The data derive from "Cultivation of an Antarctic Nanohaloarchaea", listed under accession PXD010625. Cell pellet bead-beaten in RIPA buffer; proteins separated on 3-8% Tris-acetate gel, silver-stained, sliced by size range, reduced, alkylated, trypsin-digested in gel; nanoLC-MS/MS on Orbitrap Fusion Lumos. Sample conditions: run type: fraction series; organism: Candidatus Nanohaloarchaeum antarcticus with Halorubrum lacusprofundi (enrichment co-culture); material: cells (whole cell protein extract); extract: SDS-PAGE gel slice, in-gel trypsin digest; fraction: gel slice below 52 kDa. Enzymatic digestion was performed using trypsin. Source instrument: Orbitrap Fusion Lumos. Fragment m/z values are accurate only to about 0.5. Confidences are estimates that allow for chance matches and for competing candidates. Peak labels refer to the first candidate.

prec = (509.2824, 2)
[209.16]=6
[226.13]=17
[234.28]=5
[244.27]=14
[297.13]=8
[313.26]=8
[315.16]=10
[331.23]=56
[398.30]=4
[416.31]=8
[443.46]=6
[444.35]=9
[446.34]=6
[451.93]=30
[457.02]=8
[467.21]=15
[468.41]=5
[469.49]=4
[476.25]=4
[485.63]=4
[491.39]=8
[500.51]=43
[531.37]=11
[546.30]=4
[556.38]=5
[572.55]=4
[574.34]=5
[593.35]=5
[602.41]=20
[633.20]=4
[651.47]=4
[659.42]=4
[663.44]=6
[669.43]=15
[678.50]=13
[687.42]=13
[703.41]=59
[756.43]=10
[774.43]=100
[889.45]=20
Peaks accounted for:
226.13 b2-H2O
234.28 y2
244.27 b2
297.13 b3-H2O
313.26 y3-H2O
315.16 b3
331.23 y3
398.30 b4-H2O
416.31 b4
444.35 y4
451.93 y9++
500.51 prec-H2O++
531.37 y5
546.30 a6
556.38 b6-H2O
574.34 b6
602.41 y6
659.42 a7
669.43 b7-H2O
687.42 b7
703.41 y7
756.43 y8-H2O or a8
774.43 y8
ID: DKATASIPSK, 99%
Calculated mass: 1016.5502 Da
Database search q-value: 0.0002